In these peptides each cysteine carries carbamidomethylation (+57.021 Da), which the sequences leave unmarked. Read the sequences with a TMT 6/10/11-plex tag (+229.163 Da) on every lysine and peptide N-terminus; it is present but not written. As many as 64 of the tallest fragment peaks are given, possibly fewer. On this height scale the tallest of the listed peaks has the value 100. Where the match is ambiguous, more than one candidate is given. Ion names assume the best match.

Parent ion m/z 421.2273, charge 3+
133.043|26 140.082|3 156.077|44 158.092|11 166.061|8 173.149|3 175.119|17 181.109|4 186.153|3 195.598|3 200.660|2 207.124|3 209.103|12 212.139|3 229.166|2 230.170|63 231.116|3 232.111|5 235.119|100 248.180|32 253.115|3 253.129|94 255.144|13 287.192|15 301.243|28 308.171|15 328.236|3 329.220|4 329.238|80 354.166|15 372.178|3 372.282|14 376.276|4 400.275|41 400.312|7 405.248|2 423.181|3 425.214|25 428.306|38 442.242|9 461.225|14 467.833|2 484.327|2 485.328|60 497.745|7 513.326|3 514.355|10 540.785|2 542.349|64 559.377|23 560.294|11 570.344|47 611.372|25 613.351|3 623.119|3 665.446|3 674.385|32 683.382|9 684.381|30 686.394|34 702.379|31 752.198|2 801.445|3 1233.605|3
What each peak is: y2-18 235.119, y2 253.129, b1 329.238, b4 542.349, cleaved tag 230.170, b3 485.328, y1 156.077, b2 428.306, a5 674.385, b5 702.379, a1 301.243, immonium C(cam) 133.043, int VAH 308.171, y4 461.225, int AH 209.103, y5 560.294, a4 514.355, a2 400.312, int AH-28 181.109, b6 801.445, y3-18 372.178, y3^2 195.598, y4^2 231.116
Likeliest peptide: VVGGCVAHPH (confidence 0.99)
Elemental formula: C52[13C]4H89N16[15N]O14S; Error: +0.0 ppm; Bonds covered: 9 of 9; Source protein: Plasminogen (PLG, P00747); Species: Homo sapiens; Specificity: one end was not made by the enzyme; Order not shown by the fragments: none

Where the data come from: Sample: Homo sapiens. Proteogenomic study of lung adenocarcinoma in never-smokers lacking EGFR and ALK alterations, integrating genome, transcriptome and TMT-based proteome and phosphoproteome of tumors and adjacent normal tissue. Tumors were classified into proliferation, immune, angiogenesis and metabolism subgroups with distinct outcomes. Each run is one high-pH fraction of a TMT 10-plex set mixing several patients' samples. Recorded for this sample: material: lung tissue; clinical group: never-smoker lung adenocarcinoma without EGFR or ALK alteration; extract: tryptic peptides, high-pH reversed-phase fraction, global proteome; fraction: 17. The protease used was trypsin. Peptides were fragmented with HCD and the spectra were recorded on Q Exactive.